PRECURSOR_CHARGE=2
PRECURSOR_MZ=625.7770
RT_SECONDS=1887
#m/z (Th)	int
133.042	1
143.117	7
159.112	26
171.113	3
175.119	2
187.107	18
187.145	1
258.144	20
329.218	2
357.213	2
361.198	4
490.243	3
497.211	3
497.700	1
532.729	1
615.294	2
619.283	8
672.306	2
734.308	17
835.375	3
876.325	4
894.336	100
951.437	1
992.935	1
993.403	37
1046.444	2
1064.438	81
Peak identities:
ion	m/z
y1 +R	175.119
y2 +W	361.198
y3 +E	490.243
y4 +E	619.283
y5 +D	734.308
y6 +C(cam)	894.336
y7 +V	993.403
y7(2+)	497.211
y8 +A	1064.438
y8(2+)	532.729
b2 +SV	187.107
b3 +A	258.144
b4 +V	357.213
y6-18	876.325
y8-18	1046.444
a2	159.112
a4	329.218
internal VA-28	143.117
internal VA	171.113
imm. C(cam)	133.042
Hits:
  SVAVC(cam)DEEWR (0.99)
Modified residues: carbamidomethylation on C5
Chemical formula: C52H79N15O19S
Share of listed intensity explained: 97%
Cleavages seen: 8 of 9
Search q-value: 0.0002
Precursor neutral mass: 1249.539 Da
Order taken from the database: S1-V2

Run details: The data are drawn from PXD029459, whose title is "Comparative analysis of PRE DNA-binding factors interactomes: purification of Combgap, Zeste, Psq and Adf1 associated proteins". The sample under study is from Drosophila melanogaster. Affinity purification coupled to mass spectrometry was used to identify proteins associated with four Polycomb Response Element DNA-binding factors (Combgap, Psq, Zeste and Adf1) in Drosophila. Nuclear extracts from S2 cells were immunoprecipitated with polyclonal antibodies against each factor or with non-immune rabbit IgG as a control, each in triplicate. Recorded for this sample: strain: S2 cells; material: nuclear extract; extract: immunoprecipitation eluate. The protease used was trypsin. The instrument used was Orbitrap Fusion Lumos.